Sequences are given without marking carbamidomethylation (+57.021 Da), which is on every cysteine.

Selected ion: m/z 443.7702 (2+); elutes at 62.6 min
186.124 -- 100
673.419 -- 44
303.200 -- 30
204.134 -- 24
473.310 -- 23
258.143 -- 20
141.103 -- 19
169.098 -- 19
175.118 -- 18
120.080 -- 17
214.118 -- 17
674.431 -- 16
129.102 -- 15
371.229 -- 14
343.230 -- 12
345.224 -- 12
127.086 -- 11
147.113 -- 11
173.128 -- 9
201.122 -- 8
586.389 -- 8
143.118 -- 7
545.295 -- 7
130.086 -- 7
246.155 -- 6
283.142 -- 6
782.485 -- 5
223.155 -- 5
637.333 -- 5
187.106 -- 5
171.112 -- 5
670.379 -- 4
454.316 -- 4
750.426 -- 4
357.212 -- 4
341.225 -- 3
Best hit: NVSIGIVGK
Confidence in the match: 99%
Elemental formula: C39H71N11O12
Theoretical neutral mass: 885.5284 Da
Error: -2.8 ppm
Bonds covered: 6 of 8
Source protein: Proteasome subunit alpha type-1 (Psma1, P18420)
Neutral mass: 885.526 Da
Interpreted peaks: 129.102 [y1-18]; 130.086 [y1-17]; 143.118 [int IG-28]; 147.113 [y1]; 171.112 [int IG]; 173.128 [int SI-28]; 186.124 [a2]; 187.106 [y2-17]; 201.122 [int SI]; 204.134 [y2]; 214.118 [b2]; 258.143 [int SIG]; 283.142 [b3-18]; 303.200 [y3]; 357.212 [int VSIG]; 371.229 [int SIGI]; 473.310 [y5]; 586.389 [y6]; 673.419 [y7]

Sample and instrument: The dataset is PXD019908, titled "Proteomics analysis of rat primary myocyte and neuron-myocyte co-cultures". The sample material stems from Rattus norvegicus. The protein sample was treated with trypsin for digestion. The measurements were made on Q Exactive.